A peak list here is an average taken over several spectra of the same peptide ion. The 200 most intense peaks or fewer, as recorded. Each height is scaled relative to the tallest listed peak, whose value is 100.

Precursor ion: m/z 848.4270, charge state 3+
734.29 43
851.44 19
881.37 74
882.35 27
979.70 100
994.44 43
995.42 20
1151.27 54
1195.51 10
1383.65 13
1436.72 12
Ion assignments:
ion	m/z
y6	734.29
y7	881.37
y7 isotope	882.35
y17^2+	979.70
y8	994.44
y8 isotope	995.42
y20^2+	1151.27
y11	1383.65
b13	1436.72
Peptide call: IEIDDPGVHAIEFLIFDETQNK - 0.90
PTMs: none
Chemical formula: C115H175N27O38
Explained intensity: 93%
Order taken from the database: I1-E2, I3-D5, P6-I11, E12-F13, D17-K22

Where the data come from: Species: Zea mays. Fragmented by HCD. Expect fragment mass errors of up to 0.5 m/z.